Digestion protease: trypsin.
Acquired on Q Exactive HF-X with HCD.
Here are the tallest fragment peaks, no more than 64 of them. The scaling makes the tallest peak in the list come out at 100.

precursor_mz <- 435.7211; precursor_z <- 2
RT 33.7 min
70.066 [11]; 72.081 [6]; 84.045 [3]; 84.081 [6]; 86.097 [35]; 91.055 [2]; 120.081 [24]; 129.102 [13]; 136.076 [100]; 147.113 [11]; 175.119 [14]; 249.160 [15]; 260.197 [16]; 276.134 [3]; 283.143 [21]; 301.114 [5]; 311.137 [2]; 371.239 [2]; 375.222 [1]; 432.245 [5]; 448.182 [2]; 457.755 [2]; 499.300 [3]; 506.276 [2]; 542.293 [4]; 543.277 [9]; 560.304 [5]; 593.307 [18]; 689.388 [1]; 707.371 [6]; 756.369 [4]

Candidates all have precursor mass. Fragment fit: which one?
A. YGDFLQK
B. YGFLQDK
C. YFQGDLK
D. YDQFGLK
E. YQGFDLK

C (YFQGDLK).

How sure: almost certain
Interpreted peaks:
147.113 → y(1)
260.197 → y(2)
375.222 → y(3)
432.245 → y(4)
560.304 → y(5)
707.371 → y(6)
311.137 → b(2)
129.102 → y(1)-H2O
542.293 → y(5)-H2O
543.277 → y(5)-NH3
283.143 → a(2)
276.134 → internal FQ
301.114 → internal QGD
448.182 → internal FQGD
84.045 → immonium Q-NH3
84.081 → immonium K-NH3
86.097 → immonium L/I
120.081 → immonium F
136.076 → immonium Y